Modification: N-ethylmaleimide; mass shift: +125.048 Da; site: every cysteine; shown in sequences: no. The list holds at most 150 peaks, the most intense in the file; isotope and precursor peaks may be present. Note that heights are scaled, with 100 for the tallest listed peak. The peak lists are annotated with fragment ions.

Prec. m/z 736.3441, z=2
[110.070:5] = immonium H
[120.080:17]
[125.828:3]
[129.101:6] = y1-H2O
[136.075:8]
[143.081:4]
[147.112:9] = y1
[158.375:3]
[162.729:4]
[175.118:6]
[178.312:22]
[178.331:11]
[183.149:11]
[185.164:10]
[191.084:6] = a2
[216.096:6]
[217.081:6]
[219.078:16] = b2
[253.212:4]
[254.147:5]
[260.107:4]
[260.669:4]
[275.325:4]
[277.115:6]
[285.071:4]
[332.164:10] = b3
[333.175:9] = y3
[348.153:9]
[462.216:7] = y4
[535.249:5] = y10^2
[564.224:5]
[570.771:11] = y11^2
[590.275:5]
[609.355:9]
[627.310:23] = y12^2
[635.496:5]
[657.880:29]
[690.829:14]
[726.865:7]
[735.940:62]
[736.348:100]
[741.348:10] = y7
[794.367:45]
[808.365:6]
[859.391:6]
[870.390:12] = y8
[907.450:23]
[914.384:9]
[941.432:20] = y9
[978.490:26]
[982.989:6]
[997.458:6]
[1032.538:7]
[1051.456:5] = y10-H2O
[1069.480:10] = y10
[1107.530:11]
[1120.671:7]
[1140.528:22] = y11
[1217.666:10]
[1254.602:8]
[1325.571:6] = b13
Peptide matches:
1. SMIAQAEAHAEADK | almost certain
Elemental formula: C60H98N18O23S
Monoisotopic mass: 1470.6773 Da
Error: -2.5 ppm
Matched intensity: 26%
Cleavages seen: 9 of 13
Residues the ladder does not order: S1-M2, A8-A10, A12-D13

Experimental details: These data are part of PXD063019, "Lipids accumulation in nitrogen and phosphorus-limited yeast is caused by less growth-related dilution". The study covers Yarrowia lipolytica and Rhodotorula toruloides. Recorded for this sample: strain: IFO0880; material: cells; method: label-free data-dependent acquisition, Orbitrap Fusion Lumos. The peptides come from proteins digested with trypsin. The peptide ions were fragmented by HCD.